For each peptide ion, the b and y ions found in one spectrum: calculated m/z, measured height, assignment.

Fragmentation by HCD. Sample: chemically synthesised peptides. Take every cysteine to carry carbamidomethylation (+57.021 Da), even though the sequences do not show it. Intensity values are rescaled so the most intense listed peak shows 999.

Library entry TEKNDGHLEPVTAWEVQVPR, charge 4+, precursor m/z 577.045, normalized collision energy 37
(136.589,20) y2^2+
(175.119,190) y1
(231.098,110) b2
(250.153,20) y4^2+
(272.172,440) y2
(299.687,60) y5^2+
(371.240,360) y3
(391.675,50) b7^2+
(448.217,40) b8^2+
(457.248,20) y7^2+
(473.235,20) b4
(499.299,879) y4
(512.738,290) b9^2+
(561.265,280) b10^2+
(588.262,40) b5
(598.367,999) y5
(610.799,170) b11^2+
(645.284,30) b6
(661.323,130) b12^2+
(696.841,200) b13^2+
(727.410,539) y6
(735.375,20) y19^3+
(782.343,60) b7
(789.881,20) b14^2+
(854.402,40) b15^2+
(895.427,90) b8
(913.489,120) y7
(984.526,40) y8
(1024.469,270) b9
(1220.591,60) b11
(1321.638,10) b12
(1392.675,60) b13

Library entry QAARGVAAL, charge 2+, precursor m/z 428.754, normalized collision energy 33
(132.102,999) y1
(200.103,50) b2
(203.139,420) y2
(274.176,20) y3
(292.169,40) b6^2+
(327.688,40) b7^2+
(363.206,220) b8^2+
(427.241,40) b4
(484.263,40) b5
(583.331,160) b6
(586.367,40) y6
(654.368,549) b7
(657.404,390) y7
(725.405,450) b8
(728.441,260) y8

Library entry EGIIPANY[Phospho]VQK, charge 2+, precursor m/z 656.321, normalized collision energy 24
(147.113,10) y1
(187.071,40) b2
(300.155,420) b3
(413.239,140) b4
(450.205,300) y7^2+
(506.747,150) y8^2+
(731.312,10) y5
(802.349,20) y6
(899.402,999) y7
(1012.486,80) y8

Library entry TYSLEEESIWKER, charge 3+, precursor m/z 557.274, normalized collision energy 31
(175.119,80) y1
(265.118,210) b2
(304.162,60) y2
(309.672,20) y4^2+
(352.150,40) b3
(409.730,30) y6^2+
(432.257,90) y3
(474.251,40) y7^2+
(538.772,120) y8^2+
(603.293,280) y9^2+
(618.336,230) y4
(659.836,200) y10^2+
(703.352,999) y11^2+
(731.420,60) y5
(784.883,70) y12^2+
(818.452,160) y6
(947.495,110) y7
(1076.537,130) y8
(1205.580,120) y9

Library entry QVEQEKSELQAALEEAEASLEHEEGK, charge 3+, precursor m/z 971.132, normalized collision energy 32
(147.113,240) y1
(204.134,360) y2
(228.134,480) b2
(333.177,200) y3
(357.177,300) b3
(462.219,360) y4
(464.722,70) y8^2+
(485.235,90) b4
(500.241,130) y9^2+
(536.269,120) b9^2+
(564.762,80) y10^2+
(599.278,979) y5
(600.299,599) b10^2+
(635.817,420) b11^2+
(664.802,170) y12^2+
(671.336,549) b12^2+
(727.878,130) b13^2+
(728.321,420) y6
(729.323,290) y13^2+
(792.399,120) b14^2+
(841.405,330) y7
(856.921,170) b15^2+
(928.437,999) y8
(958.448,200) b8
(999.474,999) y9
(1071.532,280) b9
(1128.517,689) y10
(1149.558,140) y21^2+
(1199.554,939) y11
(1270.627,80) b11
(1328.596,569) y12
(1457.639,549) y13
(1570.723,260) y14
(1641.760,160) y15

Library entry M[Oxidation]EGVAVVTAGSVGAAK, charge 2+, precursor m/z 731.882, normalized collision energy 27
(147.113,20) y1
(218.150,40) y2
(277.085,440) b2
(289.187,20) y3
(334.107,350) b3
(346.208,120) y4
(433.175,509) b4
(445.277,50) y5
(504.212,340) b5
(532.309,50) y6
(589.330,230) y7
(603.281,260) b6
(660.367,200) y8
(702.349,100) b7
(761.415,599) y9
(803.397,30) b8
(860.484,899) y10
(874.434,20) b9
(959.552,559) y11
(1030.589,999) y12
(1129.658,100) y13
(1186.679,220) y14
(1315.722,20) y15

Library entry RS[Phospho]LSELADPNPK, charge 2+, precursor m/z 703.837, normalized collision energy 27
(147.113,20) y1
(244.166,310) y2
(324.107,30) b2
(358.208,20) y3
(455.261,999) y4
(570.288,30) y5
(641.325,20) y6
(653.265,20) b5
(754.409,20) y7
(766.349,20) b6
(837.387,50) b7
(952.414,559) b8
(970.484,20) y9
(1083.568,30) y10
(1163.509,90) b10

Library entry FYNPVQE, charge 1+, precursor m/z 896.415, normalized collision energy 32
(276.119,579) y2
(311.139,260) b2
(375.187,70) y3
(425.182,430) b3
(472.240,999) y4
(522.235,200) b4
(586.283,90) y5

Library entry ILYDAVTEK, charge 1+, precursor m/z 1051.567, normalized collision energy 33
(147.113,290) y1
(227.175,500) b2
(276.155,160) y2
(377.203,999) y3
(390.239,70) b3
(476.271,430) y4
(505.266,310) b4
(547.309,549) y5
(576.303,330) b5
(662.336,220) y6
(675.371,120) b6
(825.399,290) y7
(938.483,70) y8